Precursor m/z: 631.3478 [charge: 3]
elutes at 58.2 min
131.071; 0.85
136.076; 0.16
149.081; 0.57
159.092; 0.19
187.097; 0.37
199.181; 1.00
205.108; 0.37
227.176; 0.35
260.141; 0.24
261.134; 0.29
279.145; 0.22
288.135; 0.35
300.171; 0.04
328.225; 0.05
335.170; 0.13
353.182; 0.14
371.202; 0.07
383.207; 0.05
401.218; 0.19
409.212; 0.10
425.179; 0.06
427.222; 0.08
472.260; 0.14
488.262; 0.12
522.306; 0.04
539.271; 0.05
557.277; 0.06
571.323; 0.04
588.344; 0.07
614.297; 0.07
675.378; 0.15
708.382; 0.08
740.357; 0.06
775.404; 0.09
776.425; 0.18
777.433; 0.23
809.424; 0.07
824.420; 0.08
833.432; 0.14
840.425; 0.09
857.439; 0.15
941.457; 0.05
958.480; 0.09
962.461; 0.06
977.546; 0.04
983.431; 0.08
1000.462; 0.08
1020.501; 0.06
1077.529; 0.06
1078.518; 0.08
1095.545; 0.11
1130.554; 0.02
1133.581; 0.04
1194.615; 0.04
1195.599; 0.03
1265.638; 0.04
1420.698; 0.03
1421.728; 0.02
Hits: {"IITWLAVHTPKQEEQV": "90%"}
Mods: none
Formula: C87H138N22O25
Theoretical neutral mass: 1891.0203 Da
Mass error: +0.6 ppm
Share of listed intensity explained: 34%
Bonds covered: 7 of 15
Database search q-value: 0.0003
Taxon: Plasmodium falciparum
Order taken from the database: W4-L5, P10-V16
Matched peaks:
159.092 immonium W
199.181 a2
227.176 b2
328.225 b3
383.207 ITW-H2O internal
401.218 ITW internal
472.260 TWLA internal
539.271 y9-H2O++
740.357 PKQEEQ internal
824.420 y14-H2O++
833.432 y14++
840.425 y7-NH3
857.439 y7
941.457 y8-NH3
958.480 y8
1077.529 y9-H2O
1078.518 y9-NH3
1095.545 y9
1194.615 y10
1265.638 y11
Apparently also in the isolation window: EGHTPYDISLTSSNVLR, 3+, precursor 630.32. Ions: b4 425.179, y5 588.344, y6 675.378, y7 776.425

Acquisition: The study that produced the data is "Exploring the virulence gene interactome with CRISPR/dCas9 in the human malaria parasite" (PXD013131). Sample organism: Plasmodium falciparum 3D7. enzyme=trypsin. Measured on Q Exactive HF-X (HCD).